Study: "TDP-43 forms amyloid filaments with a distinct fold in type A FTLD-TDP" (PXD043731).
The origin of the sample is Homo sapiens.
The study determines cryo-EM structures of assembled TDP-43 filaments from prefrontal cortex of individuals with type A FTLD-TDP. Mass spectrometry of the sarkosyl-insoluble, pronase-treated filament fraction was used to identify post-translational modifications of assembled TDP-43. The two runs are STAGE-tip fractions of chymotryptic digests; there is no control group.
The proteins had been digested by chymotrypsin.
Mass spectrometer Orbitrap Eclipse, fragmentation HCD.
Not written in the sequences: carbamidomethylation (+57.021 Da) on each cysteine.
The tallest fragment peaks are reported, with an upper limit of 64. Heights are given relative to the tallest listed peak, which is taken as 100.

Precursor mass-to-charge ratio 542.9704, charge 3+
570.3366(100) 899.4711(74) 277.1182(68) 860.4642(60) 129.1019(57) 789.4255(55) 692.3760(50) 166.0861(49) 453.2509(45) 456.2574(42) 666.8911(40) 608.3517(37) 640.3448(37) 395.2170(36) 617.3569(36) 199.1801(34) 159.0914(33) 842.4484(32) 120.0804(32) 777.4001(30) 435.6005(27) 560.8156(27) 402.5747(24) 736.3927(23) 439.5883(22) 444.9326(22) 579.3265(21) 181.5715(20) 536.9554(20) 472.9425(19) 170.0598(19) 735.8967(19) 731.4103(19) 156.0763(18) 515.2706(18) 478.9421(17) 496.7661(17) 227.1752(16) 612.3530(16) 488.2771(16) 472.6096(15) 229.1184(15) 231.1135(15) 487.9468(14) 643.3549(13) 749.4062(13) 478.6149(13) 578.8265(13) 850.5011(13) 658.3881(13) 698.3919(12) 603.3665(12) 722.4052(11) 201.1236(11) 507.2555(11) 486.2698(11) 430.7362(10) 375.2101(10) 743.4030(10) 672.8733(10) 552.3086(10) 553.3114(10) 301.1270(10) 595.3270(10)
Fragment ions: y1 166.09, y6 722.41, y7 850.50, b4 456.26, b5 553.31, b6 640.34, b7 777.40, b8^2 453.25, b9^2 496.77, b10^2 560.82, b11^2 617.36, b12^2 666.89, b13^2 731.41, y2-H2O 277.12, b10-NH3^2 552.31, b11-H2O^2 608.35, a7 749.41, immonium F 120.08
Putative IDs: {"ARVEPSHKSKIVEF": "confident, 99%"}
Mods: none; Molecular formula: C73H119N21O21; Calculated mass: 1625.8889 Da; Precursor error: +0.3 ppm; Bonds covered: 10 of 13; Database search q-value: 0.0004; Protein match: Sarcoplasmic/endoplasmic reticulum calcium ATPase 2 (ATP2A2, P16615); Taxon: Homo sapiens; Residues whose order the peaks leave open: A1-E4